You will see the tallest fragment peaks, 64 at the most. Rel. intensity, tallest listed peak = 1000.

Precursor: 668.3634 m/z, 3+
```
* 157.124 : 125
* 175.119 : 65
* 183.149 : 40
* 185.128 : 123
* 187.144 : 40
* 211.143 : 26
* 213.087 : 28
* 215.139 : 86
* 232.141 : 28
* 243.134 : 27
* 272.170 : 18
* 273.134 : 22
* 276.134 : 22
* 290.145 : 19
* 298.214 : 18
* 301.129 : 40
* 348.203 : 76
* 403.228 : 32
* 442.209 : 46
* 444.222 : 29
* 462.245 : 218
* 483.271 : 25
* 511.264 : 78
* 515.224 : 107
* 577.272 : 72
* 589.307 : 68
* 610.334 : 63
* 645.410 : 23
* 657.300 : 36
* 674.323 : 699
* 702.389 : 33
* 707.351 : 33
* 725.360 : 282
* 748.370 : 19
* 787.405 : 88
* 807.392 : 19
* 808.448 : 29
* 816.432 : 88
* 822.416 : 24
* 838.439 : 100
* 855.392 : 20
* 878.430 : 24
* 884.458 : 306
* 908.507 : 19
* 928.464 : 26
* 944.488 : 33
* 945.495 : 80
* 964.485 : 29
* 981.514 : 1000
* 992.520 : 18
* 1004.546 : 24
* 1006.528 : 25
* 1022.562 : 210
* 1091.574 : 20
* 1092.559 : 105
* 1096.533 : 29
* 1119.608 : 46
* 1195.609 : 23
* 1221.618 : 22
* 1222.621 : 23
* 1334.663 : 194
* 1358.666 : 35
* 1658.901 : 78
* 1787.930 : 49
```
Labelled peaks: y1 (175.12), internal IP-CO (183.15), b2 (185.13), internal IP (211.14), internal DP (213.09), internal HY-CO (273.13), b3 (298.21), internal HY (301.13), internal PLH (348.20), y3 (462.25), internal PLHY (511.26), internal HYVD (515.22), y4 (577.27), y10-H2O^2 (589.31), internal PLHYV (610.33), b6 (645.41), y5-NH3 (657.30), y5 (674.32), internal PLHYVD (725.36), y12^2 (748.37), y6 (787.41), y7 (884.46), y8-NH3 (964.49), y8 (981.51), b9-H2O (1004.55), b9 (1022.56), y9 (1096.53), b10 (1119.61), y10 (1195.61), y11 (1358.67)
Best candidate: AIIPLHYVDPPLPDWTR - 99%
PTMs: none
Chemical formula: C96H143N23O24
Mass error: +0.4 ppm
Explained intensity: 71%
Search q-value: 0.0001
Measured neutral mass: 2002.068 Da
Stretches of unproven order: A1-I2, P4-L5, W15-T16
Further peaks fit a co-eluting peptide: ELFQNLWLDR, 2+, precursor 667.35. Ions: b2 (243.13), y2 (290.15), y3 (403.23), y5 (702.39), y6 (816.43), y7 (944.49)

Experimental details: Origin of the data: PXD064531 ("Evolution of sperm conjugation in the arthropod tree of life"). Experimental condition: organism: Cuerna striata; material: spermatostyles (pooled from several males); extract: SDS-PAGE gel slice, in-gel tryptic digest; fraction: gel slice 3. Enzyme used for proteolysis: trypsin. Acquired on Orbitrap Fusion Lumos.